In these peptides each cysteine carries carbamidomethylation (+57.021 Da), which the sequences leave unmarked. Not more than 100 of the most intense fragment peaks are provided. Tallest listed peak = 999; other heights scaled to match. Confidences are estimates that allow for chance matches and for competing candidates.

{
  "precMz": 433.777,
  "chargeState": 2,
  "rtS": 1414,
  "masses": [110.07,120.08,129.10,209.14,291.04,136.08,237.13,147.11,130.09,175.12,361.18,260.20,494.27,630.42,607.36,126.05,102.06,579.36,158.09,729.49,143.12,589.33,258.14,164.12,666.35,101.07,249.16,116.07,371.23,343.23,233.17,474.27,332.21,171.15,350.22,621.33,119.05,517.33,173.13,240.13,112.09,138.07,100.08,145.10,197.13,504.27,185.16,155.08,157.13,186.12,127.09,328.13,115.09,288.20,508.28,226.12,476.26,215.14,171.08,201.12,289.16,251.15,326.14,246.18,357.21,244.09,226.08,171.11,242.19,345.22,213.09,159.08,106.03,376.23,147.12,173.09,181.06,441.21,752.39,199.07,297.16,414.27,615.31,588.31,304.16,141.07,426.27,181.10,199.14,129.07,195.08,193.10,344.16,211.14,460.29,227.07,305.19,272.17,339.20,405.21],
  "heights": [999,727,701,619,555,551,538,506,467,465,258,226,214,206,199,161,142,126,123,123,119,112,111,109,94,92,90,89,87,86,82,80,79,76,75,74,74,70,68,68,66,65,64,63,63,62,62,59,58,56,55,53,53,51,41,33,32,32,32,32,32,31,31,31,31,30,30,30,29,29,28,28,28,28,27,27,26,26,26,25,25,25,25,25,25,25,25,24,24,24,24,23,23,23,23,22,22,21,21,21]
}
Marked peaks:
ion	m/z
y1 +K	147.11
y2 +L	260.20
y5 +SGI	517.33
y6 +I	630.42
y7 +V	729.49
b2 +HV	237.13
b3 +I	350.22
b5 +SG	494.27
b6 +I	607.36
y1-H2O	129.10
y1-NH3	130.09
y2-H2O	242.19
b3-H2O	332.21
b5-H2O	476.26
a2	209.14
a6	579.36
int(ISG-H2O)	240.13
int(ISG)	258.14
int(VISG)	357.21
int(ISGI)	371.23
Imm-H	110.07
Leading candidate: HVISGILK (99%)
PTMs: none
Chemical formula: C40H71N11O10
Neutral mass: 865.539 Da
Order not shown by the fragments: S4-G5

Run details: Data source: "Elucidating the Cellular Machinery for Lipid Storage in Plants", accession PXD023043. The biological source of the sample is Nicotiana benthamiana. The study searches for proteins that interact with lipid droplet biogenesis factors in plants. GFP-tagged Arabidopsis LDIP and SEIPIN1 (with or without co-expressed LEC2) or free GFP were transiently expressed in Nicotiana benthamiana leaves and captured on GFP-Trap beads, and co-purified proteins were identified by mass spectrometry. Sample conditions: material: leaf GFP affinity capture eluate; extract: GFP-Trap pull-down, in-gel trypsin digest. The sample was digested using trypsin. The instrument used was Q Exactive.